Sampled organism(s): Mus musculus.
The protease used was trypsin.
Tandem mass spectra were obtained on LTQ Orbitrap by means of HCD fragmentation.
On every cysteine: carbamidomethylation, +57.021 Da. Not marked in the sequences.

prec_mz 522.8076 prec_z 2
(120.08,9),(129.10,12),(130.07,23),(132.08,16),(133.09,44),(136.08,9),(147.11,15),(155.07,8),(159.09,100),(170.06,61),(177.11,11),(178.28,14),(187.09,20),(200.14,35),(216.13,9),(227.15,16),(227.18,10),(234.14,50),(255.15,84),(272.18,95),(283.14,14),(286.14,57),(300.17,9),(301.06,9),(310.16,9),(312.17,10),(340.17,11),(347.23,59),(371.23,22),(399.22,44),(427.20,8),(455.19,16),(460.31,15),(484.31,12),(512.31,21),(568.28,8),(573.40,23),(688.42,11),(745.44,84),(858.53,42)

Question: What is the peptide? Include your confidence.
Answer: WLGDLILSK
Confidence: 99%

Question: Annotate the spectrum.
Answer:
m/z 147.11: y1
m/z 234.14: y2
m/z 347.23: y3
m/z 460.31: y4
m/z 573.40: y5
m/z 688.42: y6
m/z 745.44: y7
m/z 858.53: y8
m/z 300.17: b2
m/z 129.10: y1-H2O
m/z 216.13: y2-H2O
m/z 272.18: a2
m/z 227.18: int LI
m/z 286.14: int LGD
m/z 399.22: int LGDL
m/z 159.09: imm(W)

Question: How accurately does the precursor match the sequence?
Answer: Theory gives m/z 522.8080; the error is then -0.8 ppm.

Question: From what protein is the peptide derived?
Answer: Polycomb protein EED (Eed, Q921E6), residues 314 to 322.

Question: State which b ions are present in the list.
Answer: b2.

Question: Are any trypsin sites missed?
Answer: None.